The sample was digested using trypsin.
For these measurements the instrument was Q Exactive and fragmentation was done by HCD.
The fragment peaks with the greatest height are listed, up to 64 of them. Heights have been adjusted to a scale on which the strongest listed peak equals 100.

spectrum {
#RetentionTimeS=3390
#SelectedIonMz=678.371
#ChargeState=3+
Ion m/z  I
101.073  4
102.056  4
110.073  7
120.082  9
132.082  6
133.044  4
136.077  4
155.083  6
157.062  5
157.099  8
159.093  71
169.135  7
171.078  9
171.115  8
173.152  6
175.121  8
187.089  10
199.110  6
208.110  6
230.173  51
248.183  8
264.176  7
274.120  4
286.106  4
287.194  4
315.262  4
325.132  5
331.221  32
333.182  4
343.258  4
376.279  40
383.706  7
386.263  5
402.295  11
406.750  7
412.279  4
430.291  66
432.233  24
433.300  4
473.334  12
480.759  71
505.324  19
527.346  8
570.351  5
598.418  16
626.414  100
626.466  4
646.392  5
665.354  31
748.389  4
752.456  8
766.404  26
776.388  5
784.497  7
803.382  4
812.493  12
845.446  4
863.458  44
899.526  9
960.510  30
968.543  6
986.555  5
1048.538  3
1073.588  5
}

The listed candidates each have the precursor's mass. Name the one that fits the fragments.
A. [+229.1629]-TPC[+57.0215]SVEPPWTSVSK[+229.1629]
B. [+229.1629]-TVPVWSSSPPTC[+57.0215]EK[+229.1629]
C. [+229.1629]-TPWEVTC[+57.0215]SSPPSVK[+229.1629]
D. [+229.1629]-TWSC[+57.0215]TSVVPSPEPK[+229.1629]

[+229.1629]-TVPVWSSSPPTC[+57.0215]EK[+229.1629], choice B. In terms of matched b and y ions, the counts are 2 for A, 18 for B, 2 for C and 3 for D.

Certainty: secure
Ion assignments: 376.279 y1; 505.324 y2; 665.354 y3; 333.182 y3^2+; 766.404 y4; 383.706 y4^2+; 863.458 y5; 432.233 y5^2+; 960.510 y6; 480.759 y6^2+; 331.221 b1; 430.291 b2; 527.346 b3; 626.414 b4; 812.493 b5; 899.526 b6; 986.555 b7; 1073.588 b8; 748.389 y4-18; 845.446 y5-18; 412.279 b2-18; 968.543 b7-18; 402.295 a2; 598.418 a4; 784.497 a5; 171.115 internal PT-28; 199.110 internal PT; 274.120 internal WS; 102.056 imm. E; 133.044 imm. C(cam); 159.093 imm. W; 230.173 tag ion